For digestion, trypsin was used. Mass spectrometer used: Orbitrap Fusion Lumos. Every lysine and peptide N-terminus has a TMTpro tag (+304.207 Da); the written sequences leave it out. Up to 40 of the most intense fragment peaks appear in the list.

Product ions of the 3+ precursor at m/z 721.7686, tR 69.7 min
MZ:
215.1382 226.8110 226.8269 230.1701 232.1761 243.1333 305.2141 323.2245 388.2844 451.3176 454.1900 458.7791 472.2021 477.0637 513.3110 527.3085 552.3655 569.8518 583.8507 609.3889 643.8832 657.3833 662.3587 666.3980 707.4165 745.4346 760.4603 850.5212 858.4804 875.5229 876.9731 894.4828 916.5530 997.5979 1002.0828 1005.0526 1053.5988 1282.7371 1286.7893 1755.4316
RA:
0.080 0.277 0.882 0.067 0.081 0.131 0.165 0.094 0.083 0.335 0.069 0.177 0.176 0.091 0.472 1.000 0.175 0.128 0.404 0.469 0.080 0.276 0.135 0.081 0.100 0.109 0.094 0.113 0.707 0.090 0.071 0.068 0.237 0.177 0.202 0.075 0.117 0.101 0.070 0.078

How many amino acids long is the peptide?
Peptide length = 14 residues.

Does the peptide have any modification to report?
No, nothing to report.

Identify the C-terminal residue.
K (lysine).

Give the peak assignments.
215.14 [internal IE-CO], 243.13 [internal IE], 305.21 [tag ion], 451.32 [y1], 458.78 [b6++], 527.31 [b7++], 552.37 [y2], 583.85 [b8++], 609.39 [y3], 643.88 [y9-H2O++], 657.38 [b9++], 760.46 [b4], 850.52 [y5], 916.55 [b6], 997.60 [y6]

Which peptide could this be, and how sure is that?
RGIEVGHIFQLGTK
How sure: 99%

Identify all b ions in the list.
b4, b6, b7, b8 and b9.

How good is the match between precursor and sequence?
Theoretical m/z = 721.7680, thus error = +0.9 ppm.

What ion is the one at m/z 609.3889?
The peak at m/z 609.3889 is y3: the last 3 residues (GTK), charge 1+.